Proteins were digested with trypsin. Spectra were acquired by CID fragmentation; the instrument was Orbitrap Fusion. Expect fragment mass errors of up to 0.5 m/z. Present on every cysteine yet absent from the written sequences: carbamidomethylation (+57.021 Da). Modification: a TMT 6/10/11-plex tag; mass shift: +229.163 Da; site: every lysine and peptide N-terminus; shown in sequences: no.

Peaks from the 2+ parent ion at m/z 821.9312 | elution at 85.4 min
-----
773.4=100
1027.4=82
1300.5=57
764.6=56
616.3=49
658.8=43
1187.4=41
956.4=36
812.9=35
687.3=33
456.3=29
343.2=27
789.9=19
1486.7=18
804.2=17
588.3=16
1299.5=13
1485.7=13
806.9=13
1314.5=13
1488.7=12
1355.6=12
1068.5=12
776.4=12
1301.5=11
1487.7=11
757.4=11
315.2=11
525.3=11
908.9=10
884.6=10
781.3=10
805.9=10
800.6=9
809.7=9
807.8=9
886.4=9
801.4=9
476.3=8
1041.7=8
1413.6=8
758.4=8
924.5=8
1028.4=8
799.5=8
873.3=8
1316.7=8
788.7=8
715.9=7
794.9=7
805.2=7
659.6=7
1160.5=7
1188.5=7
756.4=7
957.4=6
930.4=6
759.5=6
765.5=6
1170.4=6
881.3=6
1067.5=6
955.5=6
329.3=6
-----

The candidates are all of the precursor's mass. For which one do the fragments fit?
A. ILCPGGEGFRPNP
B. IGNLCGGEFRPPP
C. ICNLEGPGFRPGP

A = ILCPGGEGFRPNP. For the b and y ions, the match counts are 15 for A, 5 for B and 5 for C.

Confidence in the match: 99%
Fragment assignments:
687.3,y6+
873.3,y8+ +GE
930.4,y9+ +G
1027.4,y10+ +P
1187.4,y11+ +C
1300.5,y12+ +L
343.2,b1+ +I
456.3,b2+ +L
616.3,b3+ +C
956.4,b7+
1160.5,b9+ +GF
1316.7,b10+ +R
658.8,b10++
1413.6,b11+ +P
764.6,b12++ +N
1170.4,y11-NH3+
1299.5,b10-NH3+
315.2,a1+
588.3,a3+
812.9,p-H2O++
957.4,b7+ 13C
1028.4,y10+ 13C
1188.5,y11+ 13C
1301.5,y12+ 13C